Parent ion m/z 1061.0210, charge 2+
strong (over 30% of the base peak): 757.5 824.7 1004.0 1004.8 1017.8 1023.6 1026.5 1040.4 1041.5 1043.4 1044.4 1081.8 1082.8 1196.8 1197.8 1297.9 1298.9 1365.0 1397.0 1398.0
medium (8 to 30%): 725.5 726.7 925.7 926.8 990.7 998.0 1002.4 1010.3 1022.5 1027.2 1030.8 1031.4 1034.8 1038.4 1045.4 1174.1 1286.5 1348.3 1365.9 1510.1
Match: GDIYYLVTDPQVSGPPPM[Oxidation]R, probability 0.85
Calculated mass: 2120.0248 Da; Mass error: +1.2 ppm; Specificity: one end was not made by the enzyme
Assigned peaks:
725.5 b(6)
757.5 y(7)
824.7 b(7)
925.7 b(8)
926.8 b(8) iso1
1081.8 y(10)
1082.8 y(10) iso1
1196.8 y(11)
1297.9 y(12)
1298.9 y(12) iso1
1365.0 b(12)
1365.9 b(12) iso1
1397.0 y(13)
1510.1 y(14)

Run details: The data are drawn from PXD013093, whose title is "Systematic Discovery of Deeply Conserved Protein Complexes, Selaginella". The biological material was derived from Selaginella moellendorffii. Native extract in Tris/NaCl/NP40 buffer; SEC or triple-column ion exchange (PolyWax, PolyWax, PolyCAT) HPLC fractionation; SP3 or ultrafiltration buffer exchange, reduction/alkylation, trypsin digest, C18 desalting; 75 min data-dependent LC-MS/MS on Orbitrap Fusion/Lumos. Recorded for this sample: run type: fraction series; material: green tissue; extract: native protein extract, size exclusion chromatography; fraction: SEC fraction 12. The protein sample was treated with trypsin for digestion. Mass spectrometer: Orbitrap Fusion Lumos. Fragment m/z values are accurate only to about 0.5.